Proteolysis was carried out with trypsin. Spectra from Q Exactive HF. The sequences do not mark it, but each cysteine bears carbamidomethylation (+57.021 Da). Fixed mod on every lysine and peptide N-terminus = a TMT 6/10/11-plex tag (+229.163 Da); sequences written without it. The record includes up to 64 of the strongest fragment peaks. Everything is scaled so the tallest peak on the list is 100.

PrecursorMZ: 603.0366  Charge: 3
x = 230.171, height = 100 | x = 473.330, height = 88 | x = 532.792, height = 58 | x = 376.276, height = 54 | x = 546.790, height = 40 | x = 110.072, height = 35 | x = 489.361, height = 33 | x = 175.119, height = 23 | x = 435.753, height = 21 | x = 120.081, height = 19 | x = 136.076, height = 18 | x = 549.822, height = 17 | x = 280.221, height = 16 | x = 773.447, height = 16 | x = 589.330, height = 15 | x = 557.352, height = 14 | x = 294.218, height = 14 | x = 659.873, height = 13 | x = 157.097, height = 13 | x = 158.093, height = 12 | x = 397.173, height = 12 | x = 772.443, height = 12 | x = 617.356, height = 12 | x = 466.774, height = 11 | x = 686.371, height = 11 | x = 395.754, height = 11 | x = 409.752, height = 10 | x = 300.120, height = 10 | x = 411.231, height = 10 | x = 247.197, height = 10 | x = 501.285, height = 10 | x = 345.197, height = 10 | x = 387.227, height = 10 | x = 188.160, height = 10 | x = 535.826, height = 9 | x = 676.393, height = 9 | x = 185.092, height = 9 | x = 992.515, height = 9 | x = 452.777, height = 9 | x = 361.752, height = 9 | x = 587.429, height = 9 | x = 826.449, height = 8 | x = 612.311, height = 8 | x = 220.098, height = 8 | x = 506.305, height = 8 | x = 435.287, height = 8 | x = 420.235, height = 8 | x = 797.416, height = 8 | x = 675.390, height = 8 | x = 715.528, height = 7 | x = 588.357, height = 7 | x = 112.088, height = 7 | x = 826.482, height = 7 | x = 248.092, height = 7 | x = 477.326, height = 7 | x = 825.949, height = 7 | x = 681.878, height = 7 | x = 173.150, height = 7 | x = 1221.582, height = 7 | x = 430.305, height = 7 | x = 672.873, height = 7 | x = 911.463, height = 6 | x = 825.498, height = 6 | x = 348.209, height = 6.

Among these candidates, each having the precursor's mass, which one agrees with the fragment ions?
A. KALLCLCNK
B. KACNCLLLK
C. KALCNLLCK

The answer is KACNCLLLK, option B.

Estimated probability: 99%
Ion assignments: cleaved tag 230.17, b1²⁺ 294.22, y1 376.28, b3²⁺ 409.75, b4²⁺ 466.77, y2 489.36, b5²⁺ 546.79, b1 587.43, b7²⁺ 659.87, y4 715.53